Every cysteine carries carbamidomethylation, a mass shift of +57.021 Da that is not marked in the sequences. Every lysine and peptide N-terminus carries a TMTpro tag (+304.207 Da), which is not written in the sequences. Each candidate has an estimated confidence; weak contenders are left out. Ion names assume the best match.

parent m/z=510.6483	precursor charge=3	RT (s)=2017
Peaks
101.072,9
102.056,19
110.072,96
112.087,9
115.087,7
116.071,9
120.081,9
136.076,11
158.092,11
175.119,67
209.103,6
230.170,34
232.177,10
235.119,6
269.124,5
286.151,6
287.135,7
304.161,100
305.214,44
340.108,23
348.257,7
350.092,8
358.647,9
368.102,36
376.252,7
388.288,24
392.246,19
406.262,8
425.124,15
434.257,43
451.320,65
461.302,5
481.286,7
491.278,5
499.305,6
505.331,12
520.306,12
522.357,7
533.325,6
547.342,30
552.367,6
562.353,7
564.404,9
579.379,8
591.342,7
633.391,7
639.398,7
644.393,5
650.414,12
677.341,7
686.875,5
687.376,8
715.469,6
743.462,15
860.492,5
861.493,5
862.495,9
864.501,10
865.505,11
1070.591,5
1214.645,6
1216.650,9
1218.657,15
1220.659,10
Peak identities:
451.320 y1
579.379 y2
650.414 y3
434.257 b1
547.342 b2
644.393 b3
743.462 b4
562.353 y2-NH3
633.391 y3-NH3
406.262 a1
715.469 a4
101.072 imm. Q
102.056 imm. E
110.072 imm. H
305.214 whole tag
Peptide: EIPVHAQK (very strong)
PTMs: only the fixed ones | Chemical formula: C57[13C]14H118N14[15N]4O18 | Calculated mass: 1528.9223 Da | Precursor mass error: +0.5 ppm | Intensity explained: 37% | Bond coverage: 7 of 7 | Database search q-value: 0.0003 | Precursor neutral mass: 1528.923 Da | Order taken from the database: none

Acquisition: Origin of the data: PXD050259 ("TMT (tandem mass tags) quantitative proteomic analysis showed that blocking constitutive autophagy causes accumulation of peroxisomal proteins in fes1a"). Source organism: Arabidopsis thaliana. Peptides were produced with trypsin as the protease. Mass spectrometer Q Exactive HF, fragmentation HCD.